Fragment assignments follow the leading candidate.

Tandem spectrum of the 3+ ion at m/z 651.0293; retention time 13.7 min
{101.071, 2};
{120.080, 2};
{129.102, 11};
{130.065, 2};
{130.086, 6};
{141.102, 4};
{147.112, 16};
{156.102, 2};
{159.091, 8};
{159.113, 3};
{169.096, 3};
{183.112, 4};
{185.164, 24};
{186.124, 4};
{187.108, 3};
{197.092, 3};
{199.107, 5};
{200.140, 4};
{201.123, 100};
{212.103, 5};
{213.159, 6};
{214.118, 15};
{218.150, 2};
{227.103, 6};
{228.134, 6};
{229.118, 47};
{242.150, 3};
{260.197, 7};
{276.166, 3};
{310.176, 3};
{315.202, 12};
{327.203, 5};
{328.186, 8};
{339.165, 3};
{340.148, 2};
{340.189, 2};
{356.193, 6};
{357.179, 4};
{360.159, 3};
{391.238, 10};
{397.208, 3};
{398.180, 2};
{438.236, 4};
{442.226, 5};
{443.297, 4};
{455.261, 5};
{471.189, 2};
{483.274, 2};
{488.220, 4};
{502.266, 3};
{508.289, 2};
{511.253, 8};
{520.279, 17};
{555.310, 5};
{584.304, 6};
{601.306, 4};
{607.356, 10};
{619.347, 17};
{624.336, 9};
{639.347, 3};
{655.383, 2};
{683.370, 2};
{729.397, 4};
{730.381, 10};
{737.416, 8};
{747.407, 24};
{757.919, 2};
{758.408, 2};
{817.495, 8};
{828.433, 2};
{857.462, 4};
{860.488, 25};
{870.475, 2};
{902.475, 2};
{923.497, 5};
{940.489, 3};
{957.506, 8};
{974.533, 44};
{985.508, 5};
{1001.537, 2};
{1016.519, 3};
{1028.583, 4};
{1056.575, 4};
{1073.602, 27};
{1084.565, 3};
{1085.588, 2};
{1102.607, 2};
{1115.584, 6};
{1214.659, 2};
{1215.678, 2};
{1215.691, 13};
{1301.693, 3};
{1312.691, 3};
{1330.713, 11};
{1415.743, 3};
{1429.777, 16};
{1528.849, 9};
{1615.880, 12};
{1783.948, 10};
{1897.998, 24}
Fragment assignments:
  147.112 y1
  129.102 y1-H2O
  607.356 b6
  624.336 y5
  159.091 immonium W
  737.416 y6
  817.495 b8
  511.253 y4
  130.086 y1-NH3
  199.107 y3(2+)
  923.497 y7
  1028.583 b10
  397.208 y3
  310.176 y2
  508.289 b5
  1214.659 b11
  655.383 b12-H2O(2+)
Potential peptides:
* LLSHGVPLPNWLINSYK [90%]
Modified residues: none
Molecular formula: C93H143N23O23
Monoisotopic mass: 1950.0727 Da
Mass error: -3.4 ppm
Intensity explained: 14%
Bonds covered: 10 of 16
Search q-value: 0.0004
Residues whose order the peaks leave open: L1-G5, P7-L8, P9-N10

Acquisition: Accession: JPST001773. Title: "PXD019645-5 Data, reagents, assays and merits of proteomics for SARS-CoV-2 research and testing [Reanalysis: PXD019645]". Peptides were generated by digestion with trypsin. Run on Orbitrap Fusion Lumos.